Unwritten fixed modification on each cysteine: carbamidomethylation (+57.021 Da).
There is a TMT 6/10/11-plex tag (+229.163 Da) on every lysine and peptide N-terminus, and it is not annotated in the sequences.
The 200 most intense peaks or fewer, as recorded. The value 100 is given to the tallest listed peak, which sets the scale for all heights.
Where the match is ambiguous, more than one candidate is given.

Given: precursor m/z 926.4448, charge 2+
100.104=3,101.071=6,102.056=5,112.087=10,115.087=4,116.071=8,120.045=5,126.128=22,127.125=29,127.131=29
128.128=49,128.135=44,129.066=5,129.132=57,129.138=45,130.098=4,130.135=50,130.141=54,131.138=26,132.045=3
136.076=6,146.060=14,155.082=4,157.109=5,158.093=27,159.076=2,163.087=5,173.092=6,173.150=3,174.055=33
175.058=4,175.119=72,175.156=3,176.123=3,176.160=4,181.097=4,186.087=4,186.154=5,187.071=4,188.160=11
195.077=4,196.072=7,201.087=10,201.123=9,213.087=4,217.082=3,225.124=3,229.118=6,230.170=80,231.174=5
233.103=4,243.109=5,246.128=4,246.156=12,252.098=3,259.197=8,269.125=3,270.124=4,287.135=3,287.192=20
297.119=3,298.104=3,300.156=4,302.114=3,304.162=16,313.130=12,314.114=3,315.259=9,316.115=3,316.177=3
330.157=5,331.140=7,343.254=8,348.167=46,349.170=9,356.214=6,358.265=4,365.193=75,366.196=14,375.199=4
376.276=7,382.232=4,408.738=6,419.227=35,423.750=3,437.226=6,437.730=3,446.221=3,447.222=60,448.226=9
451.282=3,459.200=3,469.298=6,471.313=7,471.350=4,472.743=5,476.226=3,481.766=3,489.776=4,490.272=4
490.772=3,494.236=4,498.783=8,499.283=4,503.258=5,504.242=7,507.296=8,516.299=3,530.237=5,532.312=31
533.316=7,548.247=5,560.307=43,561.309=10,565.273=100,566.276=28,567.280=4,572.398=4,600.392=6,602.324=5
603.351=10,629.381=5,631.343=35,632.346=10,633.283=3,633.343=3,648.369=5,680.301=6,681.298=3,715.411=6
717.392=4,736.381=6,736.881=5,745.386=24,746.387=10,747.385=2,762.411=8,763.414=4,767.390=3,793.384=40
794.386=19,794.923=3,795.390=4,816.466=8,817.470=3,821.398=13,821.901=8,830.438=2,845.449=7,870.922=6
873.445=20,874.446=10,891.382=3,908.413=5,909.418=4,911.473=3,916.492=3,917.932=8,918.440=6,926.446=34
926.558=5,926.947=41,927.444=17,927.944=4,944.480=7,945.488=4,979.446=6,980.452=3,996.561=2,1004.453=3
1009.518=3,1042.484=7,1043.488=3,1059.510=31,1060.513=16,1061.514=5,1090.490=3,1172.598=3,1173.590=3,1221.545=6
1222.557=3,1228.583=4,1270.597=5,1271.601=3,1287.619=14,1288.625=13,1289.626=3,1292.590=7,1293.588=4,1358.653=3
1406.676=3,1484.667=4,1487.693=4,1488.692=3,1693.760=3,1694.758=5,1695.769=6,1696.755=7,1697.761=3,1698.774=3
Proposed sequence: GCLANQADLDAEW(kyn)R
Chance of being right: 90%
Modified residues: oxidation to kynurenine on W13
Chemical formula: C74[13C]4H123N22[15N]O27S
Calculated monoisotopic mass: 1850.8784 Da
Error: -1.8 ppm
Cleavages seen: 13 of 13
From protein: Glypican-1 (Gpc1, Q9QZF2)
Protein positions: 277-290
Protein's organism: Mus musculus
Identified fragments:
565.273 → y4+
230.170 → cleaved tag
365.193 → y2+
175.119 → y1+
447.222 → b2+
129.132 → reporter
130.141 → reporter
130.135 → reporter
128.128 → reporter
348.167 → y2-NH3+
129.138 → reporter
128.135 → reporter
560.307 → b3+
926.947 → precursor++ isotope
793.384 → y6+
419.227 → a2+
631.343 → b4+
926.446 → precursor++
532.312 → a3+
1059.510 → b8+
127.125 → reporter
127.131 → reporter
566.276 → y4+ isotope
158.093 → y1-NH3+
131.138 → reporter
745.386 → b5+
126.128 → reporter
287.192 → b1+
873.445 → b6+
794.386 → y6+ isotope
927.444 → precursor++ 2nd isotope
1060.513 → b8+ isotope
1287.619 → b10+
366.196 → y2+ isotope
1288.625 → b10+ isotope
603.351 → a4+
746.387 → b5+ isotope
112.087 → R-NH3 immonium
874.446 → b6+ isotope
561.309 → b3+ isotope
632.346 → b4+ isotope
201.087 → internal AE
201.123 → internal DL-CO
448.226 → b2+ isotope
349.170 → y2-NH3+ isotope
259.197 → a1+
917.932 → precursor-NH3++
533.316 → a3+ isotope
944.480 → b7+
1042.484 → b8-NH3+
845.449 → a6+
1292.590 → y11+
918.440 → precursor-NH3++ isotope
101.071 → Q immonium
680.301 → y5+
979.446 → y8+
173.092 → internal AE-CO
1221.545 → y10+
229.118 → internal DL
102.056 → E immonium
231.174 → cleaved tag isotope
1061.514 → b8+ 2nd isotope
1270.597 → b10-NH3+
908.413 → y7+
243.109 → internal NQ
548.247 → y4-NH3+
157.109 → y1-H2O+
1293.588 → y11+ isotope
494.236 → y3+
945.488 → b7+ isotope
927.944 → precursor++ 3rd isotope
187.071 → internal AD
909.418 → y7+ isotope
795.390 → y6+ 2nd isotope
717.392 → a5+
1487.693 → b12+
186.087 → internal AN
300.156 → internal ADL
567.280 → y4+ 2nd isotope
980.452 → y8+ isotope
176.123 → y1+ isotope
476.226 → y3-H2O+
1043.488 → b8-NH3+ isotope
316.115 → internal DAE
1090.490 → y9-NH3+
1358.653 → b11+
298.104 → internal DAE-H2O
1222.557 → y10+ isotope
916.492 → a7+
1172.598 → b9+
1271.601 → b10-NH3+ isotope
459.200 → internal CLAN
891.382 → y7-NH3+
1289.626 → b10+ 2nd isotope
1488.692 → b12+ isotope
159.076 → internal AD-CO
747.385 → b5+ 2nd isotope

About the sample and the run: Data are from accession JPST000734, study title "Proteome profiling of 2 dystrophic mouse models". The sample derives from Mus musculus. The sample: strain: C57BL/6 background; material: tibialis anterior muscle; health: mixed: healthy and Duchenne muscular dystrophy models; time: 16 weeks of age; multiplexed genotypes: wild type, mdx, mdx52 (3 mice each); fraction: IEF fraction 20. Digestion protease: trypsin. Instrument used: Q Exactive. Fragmentation used: HCD.